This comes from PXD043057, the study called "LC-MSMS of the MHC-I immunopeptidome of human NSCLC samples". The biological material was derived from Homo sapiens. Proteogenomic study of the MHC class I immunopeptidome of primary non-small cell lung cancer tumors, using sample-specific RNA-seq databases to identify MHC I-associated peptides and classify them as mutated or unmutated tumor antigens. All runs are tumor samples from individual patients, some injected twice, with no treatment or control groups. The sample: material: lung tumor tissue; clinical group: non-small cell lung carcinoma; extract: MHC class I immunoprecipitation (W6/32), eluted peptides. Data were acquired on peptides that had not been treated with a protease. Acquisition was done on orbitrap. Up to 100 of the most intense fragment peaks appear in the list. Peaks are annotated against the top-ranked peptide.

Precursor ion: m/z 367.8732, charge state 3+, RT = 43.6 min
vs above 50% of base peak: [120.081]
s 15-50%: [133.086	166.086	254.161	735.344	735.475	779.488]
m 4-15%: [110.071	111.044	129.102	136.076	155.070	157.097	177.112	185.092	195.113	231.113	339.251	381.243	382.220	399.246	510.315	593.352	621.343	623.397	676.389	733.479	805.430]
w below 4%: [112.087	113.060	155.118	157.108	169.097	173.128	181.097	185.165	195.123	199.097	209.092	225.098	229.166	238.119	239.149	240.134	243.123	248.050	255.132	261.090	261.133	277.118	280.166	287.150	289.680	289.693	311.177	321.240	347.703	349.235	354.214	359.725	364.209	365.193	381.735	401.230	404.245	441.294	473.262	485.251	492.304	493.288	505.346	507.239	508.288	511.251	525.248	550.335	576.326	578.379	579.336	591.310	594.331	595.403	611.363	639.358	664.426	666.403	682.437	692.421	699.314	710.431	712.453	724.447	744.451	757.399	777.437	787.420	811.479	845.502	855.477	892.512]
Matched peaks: 166.086 y1 +F, 254.161 b2 +RP, 382.220 b3 +Q, 510.315 b4 +K, 347.703 b6²⁺ +PS, 404.245 b7²⁺ +L, 277.118 y2-H2O, 364.209 b3-H2O, 365.193 b3-NH3, 492.304 b4-H2O, 493.288 b4-NH3, 676.389 b6-H2O, 354.214 PQK internal, 112.087 immonium R-NH3, 120.081 immonium F
First choice: RPQKPSLEF
Est. probability: 99%
Also possible: none
Mods: none | Error: -0.1 ppm | Share of listed intensity explained: 38% | Bonds covered: 6 of 8 | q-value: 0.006 | From protein: Adrenocortical dysplasia protein homolog (ACD, Q96AP0) | Protein positions: 364-372 | Taxon: Homo sapiens | Order not shown by the fragments: R1-P2, P5-S6